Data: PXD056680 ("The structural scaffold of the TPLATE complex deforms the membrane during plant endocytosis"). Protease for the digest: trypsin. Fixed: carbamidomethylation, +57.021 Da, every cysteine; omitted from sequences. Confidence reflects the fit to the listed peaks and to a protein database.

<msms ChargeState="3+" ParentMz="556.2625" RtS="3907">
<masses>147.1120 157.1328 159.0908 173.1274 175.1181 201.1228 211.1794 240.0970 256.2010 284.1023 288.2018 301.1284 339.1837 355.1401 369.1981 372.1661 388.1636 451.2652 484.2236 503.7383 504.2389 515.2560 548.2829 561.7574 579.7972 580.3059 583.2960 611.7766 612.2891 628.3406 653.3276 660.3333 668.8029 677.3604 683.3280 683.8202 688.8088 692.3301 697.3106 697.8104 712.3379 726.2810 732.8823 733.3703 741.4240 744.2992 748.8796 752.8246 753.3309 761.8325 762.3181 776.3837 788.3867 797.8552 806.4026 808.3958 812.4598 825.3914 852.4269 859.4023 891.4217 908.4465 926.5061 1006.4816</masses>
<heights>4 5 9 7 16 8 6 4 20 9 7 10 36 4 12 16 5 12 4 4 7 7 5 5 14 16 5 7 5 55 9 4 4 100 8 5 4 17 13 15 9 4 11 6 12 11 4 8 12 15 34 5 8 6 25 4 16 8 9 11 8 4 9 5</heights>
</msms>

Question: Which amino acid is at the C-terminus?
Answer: Arginine (R).

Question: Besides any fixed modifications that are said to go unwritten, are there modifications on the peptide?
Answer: No.

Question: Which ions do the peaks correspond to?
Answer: 175.1181 y1, 288.2018 y2, 339.1837 y5 2+, 388.1636 b3, 451.2652 y3, 580.3059 y4, 660.3333 y5-NH3, 677.3604 y5, 744.2992 b7-H2O, 788.3867 y6-H2O, 806.4026 y6

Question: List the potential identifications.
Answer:
- QCVSTEGVEPEYIR (prob. 99%)